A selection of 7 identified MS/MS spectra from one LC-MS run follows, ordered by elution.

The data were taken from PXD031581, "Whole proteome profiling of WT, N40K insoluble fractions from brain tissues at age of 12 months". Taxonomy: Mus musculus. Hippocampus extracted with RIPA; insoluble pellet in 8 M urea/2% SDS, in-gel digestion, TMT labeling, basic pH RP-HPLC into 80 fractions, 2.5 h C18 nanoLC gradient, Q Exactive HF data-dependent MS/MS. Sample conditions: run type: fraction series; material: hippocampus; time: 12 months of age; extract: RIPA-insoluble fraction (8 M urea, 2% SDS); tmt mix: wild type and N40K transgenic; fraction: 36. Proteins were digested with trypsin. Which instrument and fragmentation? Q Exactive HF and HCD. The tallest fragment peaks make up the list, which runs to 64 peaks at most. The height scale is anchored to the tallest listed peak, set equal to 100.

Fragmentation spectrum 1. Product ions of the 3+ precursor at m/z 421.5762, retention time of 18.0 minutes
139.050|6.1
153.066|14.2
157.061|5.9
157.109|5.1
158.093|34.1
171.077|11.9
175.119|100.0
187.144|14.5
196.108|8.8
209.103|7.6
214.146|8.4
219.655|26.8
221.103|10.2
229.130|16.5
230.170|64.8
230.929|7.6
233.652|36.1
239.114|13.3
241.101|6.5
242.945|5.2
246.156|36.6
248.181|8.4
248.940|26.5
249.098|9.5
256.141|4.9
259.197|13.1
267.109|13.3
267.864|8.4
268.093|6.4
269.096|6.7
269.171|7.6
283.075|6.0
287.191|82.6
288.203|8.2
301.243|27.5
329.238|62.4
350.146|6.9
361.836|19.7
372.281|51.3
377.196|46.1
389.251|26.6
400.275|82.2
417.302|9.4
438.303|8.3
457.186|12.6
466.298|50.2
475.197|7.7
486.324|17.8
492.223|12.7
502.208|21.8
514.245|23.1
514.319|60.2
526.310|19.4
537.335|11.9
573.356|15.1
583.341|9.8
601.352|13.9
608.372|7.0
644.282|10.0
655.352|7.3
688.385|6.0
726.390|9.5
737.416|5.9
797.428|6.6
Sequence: (+229.16)-VHAAEHTLR
Match confidence: 0.99
Precursor mass error: -2.1 ppm
Assignments:
* 175.12 = y1 +R
* 288.20 = y2 +L
* 389.25 = y3 +T
* 526.31 = y4 +H
* 655.35 = y5 +E
* 726.39 = y6 +A
* 797.43 = y7 +A
* 329.24 = b1 +(+229.16)-V
* 466.30 = b2 +H
* 233.65 = b2++
* 537.34 = b3 +A
* 269.17 = b3++
* 608.37 = b4 +A
* 737.42 = b5 +E
* 157.11 = y1-H2O
* 158.09 = y1-NH3
* 301.24 = a1
* 438.30 = a2
* 230.17 = whole tag

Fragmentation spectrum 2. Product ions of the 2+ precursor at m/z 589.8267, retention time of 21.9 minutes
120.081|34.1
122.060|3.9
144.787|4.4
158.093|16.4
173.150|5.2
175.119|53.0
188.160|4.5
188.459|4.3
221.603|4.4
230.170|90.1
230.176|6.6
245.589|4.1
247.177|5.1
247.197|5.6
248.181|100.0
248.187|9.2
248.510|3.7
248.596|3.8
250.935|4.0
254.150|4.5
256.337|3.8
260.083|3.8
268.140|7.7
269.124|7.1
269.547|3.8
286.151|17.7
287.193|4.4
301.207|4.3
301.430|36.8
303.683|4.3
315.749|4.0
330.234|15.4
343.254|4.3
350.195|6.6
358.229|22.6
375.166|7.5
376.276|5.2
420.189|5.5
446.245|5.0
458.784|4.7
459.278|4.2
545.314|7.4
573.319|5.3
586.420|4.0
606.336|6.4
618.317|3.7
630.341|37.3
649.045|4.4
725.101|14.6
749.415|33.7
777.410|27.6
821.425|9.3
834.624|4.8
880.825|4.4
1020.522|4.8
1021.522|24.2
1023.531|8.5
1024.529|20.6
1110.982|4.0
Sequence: (+229.16)-QTNGFVQR
Match confidence: 0.98
Precursor mass error: -1.5 ppm
Assignments:
* 175.12 = y1 +R
* 606.34 = y5
* 821.43 = y7 +TN
* 358.23 = b1 +(+229.16)-Q
* 459.28 = b2 +T
* 573.32 = b3 +N
* 630.34 = b4 +G
* 777.41 = b5 +F
* 158.09 = y1-NH3
* 286.15 = y2-NH3
* 330.23 = a1
* 749.42 = a5
* 420.19 = int(TNGF)
* 120.08 = imm(F)
* 230.17 = whole tag

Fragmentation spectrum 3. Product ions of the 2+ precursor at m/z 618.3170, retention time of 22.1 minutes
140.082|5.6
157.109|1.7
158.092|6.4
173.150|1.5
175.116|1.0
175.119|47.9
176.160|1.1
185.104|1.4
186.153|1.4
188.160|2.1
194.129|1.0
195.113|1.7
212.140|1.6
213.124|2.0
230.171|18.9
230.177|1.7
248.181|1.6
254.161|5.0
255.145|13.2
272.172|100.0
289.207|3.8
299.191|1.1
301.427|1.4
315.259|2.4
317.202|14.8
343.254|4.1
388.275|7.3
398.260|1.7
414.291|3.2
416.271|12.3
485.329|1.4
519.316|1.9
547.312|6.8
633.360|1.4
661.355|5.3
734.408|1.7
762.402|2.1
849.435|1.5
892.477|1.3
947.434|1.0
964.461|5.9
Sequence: (+229.16)-SVMNTSDPR
Match confidence: 0.99
Precursor mass error: +1.3 ppm
Assignments:
* 175.12 = y1 +R
* 272.17 = y2 +P
* 317.20 = b1 +(+229.16)-S
* 416.27 = b2 +V
* 547.31 = b3 +M
* 661.36 = b4 +N
* 762.40 = b5 +T
* 849.44 = b6 +S
* 964.46 = b7 +D
* 157.11 = y1-H2O
* 158.09 = y1-NH3
* 254.16 = y2-H2O
* 255.15 = y2-NH3
* 398.26 = b2-H2O
* 947.43 = b7-NH3
* 289.21 = a1
* 388.28 = a2
* 519.32 = a3
* 633.36 = a4
* 734.41 = a5
* 230.17 = whole tag

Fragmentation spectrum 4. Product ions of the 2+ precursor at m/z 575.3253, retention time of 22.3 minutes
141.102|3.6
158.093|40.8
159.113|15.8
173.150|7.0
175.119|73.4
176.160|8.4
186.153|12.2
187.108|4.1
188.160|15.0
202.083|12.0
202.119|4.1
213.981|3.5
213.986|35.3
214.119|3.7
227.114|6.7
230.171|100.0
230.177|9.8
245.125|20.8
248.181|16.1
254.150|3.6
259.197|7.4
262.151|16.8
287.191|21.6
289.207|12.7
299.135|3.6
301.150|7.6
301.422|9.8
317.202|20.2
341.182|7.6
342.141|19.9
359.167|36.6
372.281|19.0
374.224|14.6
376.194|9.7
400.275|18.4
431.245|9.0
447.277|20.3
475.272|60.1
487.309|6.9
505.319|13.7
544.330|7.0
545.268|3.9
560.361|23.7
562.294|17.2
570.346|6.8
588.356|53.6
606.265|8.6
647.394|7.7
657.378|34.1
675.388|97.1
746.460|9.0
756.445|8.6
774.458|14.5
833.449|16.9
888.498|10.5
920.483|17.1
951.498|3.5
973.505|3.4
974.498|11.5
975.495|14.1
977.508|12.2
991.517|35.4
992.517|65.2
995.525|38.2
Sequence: (+229.16)-SGTISVNSR
Match confidence: 0.99
Precursor mass error: +0.7 ppm
Assignments:
* 175.12 = y1 +R
* 262.15 = y2 +S
* 376.19 = y3 +N
* 562.29 = y5 +SV
* 833.45 = y8 +GTI
* 317.20 = b1 +(+229.16)-S
* 374.22 = b2 +G
* 475.27 = b3 +T
* 588.36 = b4 +I
* 675.39 = b5 +S
* 774.46 = b6 +V
* 888.50 = b7 +N
* 158.09 = y1-NH3
* 245.13 = y2-NH3
* 359.17 = y3-NH3
* 545.27 = y5-NH3
* 570.35 = b4-H2O
* 657.38 = b5-H2O
* 756.45 = b6-H2O
* 289.21 = a1
* 447.28 = a3
* 560.36 = a4
* 647.39 = a5
* 746.46 = a6
* 159.11 = int(SV-CO)
* 187.11 = int(SV)
* 202.08 = int(NS)
* 214.12 = int(VN)
* 301.15 = int(SVN)
* 230.17 = whole tag

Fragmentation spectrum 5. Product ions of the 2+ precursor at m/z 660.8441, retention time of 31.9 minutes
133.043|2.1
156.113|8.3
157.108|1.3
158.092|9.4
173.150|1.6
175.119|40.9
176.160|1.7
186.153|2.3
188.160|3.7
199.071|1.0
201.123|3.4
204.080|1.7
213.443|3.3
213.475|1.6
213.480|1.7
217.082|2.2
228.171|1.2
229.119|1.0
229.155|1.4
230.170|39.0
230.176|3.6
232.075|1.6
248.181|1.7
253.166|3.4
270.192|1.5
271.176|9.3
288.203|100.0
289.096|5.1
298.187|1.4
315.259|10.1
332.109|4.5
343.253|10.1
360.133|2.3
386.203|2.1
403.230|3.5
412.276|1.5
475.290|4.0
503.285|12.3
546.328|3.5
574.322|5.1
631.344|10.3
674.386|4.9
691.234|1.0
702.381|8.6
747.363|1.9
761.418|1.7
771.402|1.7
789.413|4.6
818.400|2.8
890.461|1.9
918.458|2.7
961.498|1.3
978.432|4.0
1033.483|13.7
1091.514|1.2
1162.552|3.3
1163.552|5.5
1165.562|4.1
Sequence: (+229.16)-LC(+57.02)AGASEDIR
Match confidence: 0.99
Precursor mass error: +2.3 ppm
Assignments:
* 175.12 = y1 +R
* 288.20 = y2 +I
* 403.23 = y3 +D
* 747.36 = y7
* 818.40 = y8 +A
* 978.43 = y9 +C(+57.02)
* 343.25 = b1 +(+229.16)-L
* 503.29 = b2 +C(+57.02)
* 574.32 = b3 +A
* 631.34 = b4 +G
* 702.38 = b5 +A
* 789.41 = b6 +S
* 918.46 = b7 +E
* 1033.48 = b8 +D
* 157.11 = y1-H2O
* 158.09 = y1-NH3
* 270.19 = y2-H2O
* 271.18 = y2-NH3
* 386.20 = y3-NH3
* 771.40 = b6-H2O
* 315.26 = a1
* 475.29 = a2
* 546.33 = a3
* 674.39 = a5
* 761.42 = a6
* 890.46 = a7
* 199.07 = int(SE-H2O)
* 201.12 = int(DI-CO)
* 204.08 = int(C(+57.02)A-CO)
* 217.08 = int(SE)
* 229.12 = int(DI)
* 232.08 = int(C(+57.02)A)
* 289.10 = int(C(+57.02)AG)
* 332.11 = int(SED)
* 360.13 = int(C(+57.02)AGA)
* 133.04 = imm(C(cam))
* 230.17 = whole tag

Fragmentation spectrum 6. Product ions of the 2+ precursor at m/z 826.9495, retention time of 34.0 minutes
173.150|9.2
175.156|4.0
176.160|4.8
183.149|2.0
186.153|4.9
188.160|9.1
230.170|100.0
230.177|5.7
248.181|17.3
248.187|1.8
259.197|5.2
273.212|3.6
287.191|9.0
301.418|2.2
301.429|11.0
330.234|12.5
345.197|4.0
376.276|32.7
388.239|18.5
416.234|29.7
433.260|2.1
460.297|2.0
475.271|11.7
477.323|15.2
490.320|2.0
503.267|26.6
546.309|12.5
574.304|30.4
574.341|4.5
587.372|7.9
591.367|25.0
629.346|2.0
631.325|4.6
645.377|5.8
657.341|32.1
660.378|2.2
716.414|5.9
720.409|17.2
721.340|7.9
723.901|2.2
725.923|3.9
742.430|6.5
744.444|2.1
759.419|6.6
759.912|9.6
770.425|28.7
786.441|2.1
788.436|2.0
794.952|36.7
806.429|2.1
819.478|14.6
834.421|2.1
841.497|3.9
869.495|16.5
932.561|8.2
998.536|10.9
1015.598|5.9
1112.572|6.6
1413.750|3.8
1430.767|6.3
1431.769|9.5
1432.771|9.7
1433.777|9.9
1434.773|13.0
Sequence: (+229.16)-GESAM(+15.99)LVENTK(+229.16)
Match confidence: 0.99
Precursor mass error: -0.7 ppm
Assignments:
* 376.28 = y1 +K(+229.16)
* 477.32 = y2 +T
* 591.37 = y3 +N
* 720.41 = y4 +E
* 819.48 = y5 +V
* 932.56 = y6 +L
* 287.19 = b1 +(+229.16)-G
* 416.23 = b2 +E
* 503.27 = b3 +S
* 574.30 = b4 +A
* 721.34 = b5 +M(+15.99)
* 834.42 = b6 +L
* 460.30 = y2-NH3
* 574.34 = y3-NH3
* 1015.60 = y7-CH4SO
* 657.34 = b5-CH4SO
* 770.43 = b6-CH4SO
* 869.50 = b7-CH4SO
* 998.54 = b8-CH4SO
* 1112.57 = b9-CH4SO
* 259.20 = a1
* 388.24 = a2
* 475.27 = a3
* 546.31 = a4
* 806.43 = a6
* 794.95 = precursor-CH4SO++
* 230.17 = whole tag

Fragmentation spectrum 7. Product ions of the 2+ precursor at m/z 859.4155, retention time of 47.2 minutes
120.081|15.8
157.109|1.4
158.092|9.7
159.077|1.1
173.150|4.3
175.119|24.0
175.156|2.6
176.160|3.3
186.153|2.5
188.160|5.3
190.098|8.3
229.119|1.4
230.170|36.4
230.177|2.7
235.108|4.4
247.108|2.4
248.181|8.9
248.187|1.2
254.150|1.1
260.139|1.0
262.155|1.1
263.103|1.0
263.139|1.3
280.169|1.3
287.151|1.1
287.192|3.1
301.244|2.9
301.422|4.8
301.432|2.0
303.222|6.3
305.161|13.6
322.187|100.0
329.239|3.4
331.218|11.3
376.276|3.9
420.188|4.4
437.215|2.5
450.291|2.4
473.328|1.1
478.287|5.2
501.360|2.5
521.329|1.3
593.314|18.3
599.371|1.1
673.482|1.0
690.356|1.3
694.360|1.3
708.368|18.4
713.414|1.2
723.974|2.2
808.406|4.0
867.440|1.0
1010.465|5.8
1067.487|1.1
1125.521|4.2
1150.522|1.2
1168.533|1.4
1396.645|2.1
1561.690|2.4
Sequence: (+229.16)-TFDTNSDGTIDFR
Match confidence: 0.99
Precursor mass error: +0.4 ppm
Assignments:
* 175.12 = y1 +R
* 322.19 = y2 +F
* 437.22 = y3 +D
* 708.37 = y6 +GTI
* 1125.52 = y10
* 331.22 = b1 +(+229.16)-T
* 478.29 = b2 +F
* 593.31 = b3 +D
* 694.36 = b4 +T
* 808.41 = b5 +N
* 1010.47 = b7 +SD
* 1067.49 = b8 +G
* 1168.53 = b9 +T
* 1396.65 = b11 +ID
* 157.11 = y1-H2O
* 158.09 = y1-NH3
* 305.16 = y2-NH3
* 420.19 = y3-NH3
* 690.36 = y6-H2O
* 1150.52 = b9-H2O
* 303.22 = a1
* 450.29 = a2
* 159.08 = int(GT)
* 229.12 = int(ID)
* 235.11 = int(FD-CO)
* 263.10 = int(FD)
* 120.08 = imm(F)
* 230.17 = whole tag